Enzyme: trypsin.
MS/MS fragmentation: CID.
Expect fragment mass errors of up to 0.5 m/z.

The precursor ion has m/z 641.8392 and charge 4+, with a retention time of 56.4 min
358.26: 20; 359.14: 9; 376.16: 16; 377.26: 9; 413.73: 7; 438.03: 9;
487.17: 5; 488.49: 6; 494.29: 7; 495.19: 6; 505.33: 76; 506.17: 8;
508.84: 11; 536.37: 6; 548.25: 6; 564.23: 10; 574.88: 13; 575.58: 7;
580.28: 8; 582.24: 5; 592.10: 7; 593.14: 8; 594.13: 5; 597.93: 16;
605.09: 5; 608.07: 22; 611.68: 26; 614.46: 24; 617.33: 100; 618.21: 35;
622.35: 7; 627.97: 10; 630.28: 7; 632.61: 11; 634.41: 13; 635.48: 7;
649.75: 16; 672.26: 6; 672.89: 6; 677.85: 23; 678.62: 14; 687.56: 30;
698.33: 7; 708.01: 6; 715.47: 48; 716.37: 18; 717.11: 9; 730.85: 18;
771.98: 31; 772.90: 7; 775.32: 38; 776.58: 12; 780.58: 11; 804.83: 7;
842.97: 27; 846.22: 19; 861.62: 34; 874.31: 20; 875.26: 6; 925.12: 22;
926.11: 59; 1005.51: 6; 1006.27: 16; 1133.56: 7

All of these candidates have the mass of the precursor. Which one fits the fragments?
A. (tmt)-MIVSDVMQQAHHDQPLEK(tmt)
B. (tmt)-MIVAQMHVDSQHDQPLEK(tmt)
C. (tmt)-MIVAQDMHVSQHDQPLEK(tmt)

(tmt)-MIVSDVMQQAHHDQPLEK(tmt), candidate A. Matched b and y fragment ions: 22 for A, 19 for B and 18 for C.

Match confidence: 0.99
Peak annotations: 376.16: y1 +K(tmt) | 505.33: y2 +E | 715.47: y4 +PL | 548.25: y7^2 +HDQ | 780.58: y11^2 | 846.22: y12^2 +M | 775.32: b5 | 874.31: b6 +V | 1005.51: b7 +M | 1133.56: b8 +Q | 861.62: b13^2 | 574.88: b13^3 | 649.75: b15^3 +QP | 687.56: b16^3 +L | 487.17: y2-H2O | 698.33: y4-NH3 | 622.35: b9-H2O^2 | 358.26: y4^2 or y1-H2O | 506.17: y2 M+1 | 875.26: b6 M+1